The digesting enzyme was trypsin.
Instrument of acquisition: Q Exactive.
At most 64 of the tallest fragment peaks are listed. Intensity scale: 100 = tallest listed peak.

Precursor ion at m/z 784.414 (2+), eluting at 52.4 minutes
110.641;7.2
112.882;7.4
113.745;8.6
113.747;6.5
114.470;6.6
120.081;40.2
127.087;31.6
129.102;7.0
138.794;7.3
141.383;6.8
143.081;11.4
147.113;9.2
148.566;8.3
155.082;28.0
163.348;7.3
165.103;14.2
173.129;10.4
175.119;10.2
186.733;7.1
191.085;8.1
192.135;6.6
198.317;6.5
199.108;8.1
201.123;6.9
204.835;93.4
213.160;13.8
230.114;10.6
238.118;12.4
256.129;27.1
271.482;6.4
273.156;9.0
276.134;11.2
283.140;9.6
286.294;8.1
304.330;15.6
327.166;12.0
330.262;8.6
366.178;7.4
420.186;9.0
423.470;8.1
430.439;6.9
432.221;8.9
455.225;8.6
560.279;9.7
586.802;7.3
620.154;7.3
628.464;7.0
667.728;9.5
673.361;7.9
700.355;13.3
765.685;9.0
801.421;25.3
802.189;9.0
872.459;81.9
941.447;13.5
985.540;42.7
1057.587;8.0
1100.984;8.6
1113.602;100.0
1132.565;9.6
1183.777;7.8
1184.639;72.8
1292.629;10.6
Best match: GPTQAGAIAQLQQER [99%]
Molecular formula: C65H110N22O23
Backbone bonds with an ion: 11 of 14
Observed mass: 1566.813 Da
Stretches of unproven order: G1-P2, G6-A7, Q13-E14
What each peak is:
175.12 y1
432.22 y3
560.28 y4
673.36 y5
801.42 y6
872.46 y7
985.54 y8
1113.60 y10
1184.64 y11
155.08 b2
256.13 b3
455.23 b5
238.12 b3-H2O
366.18 b4-H2O
127.09 a2
199.11 internal-PT
230.11 internal-TQ
327.17 internal-PTQ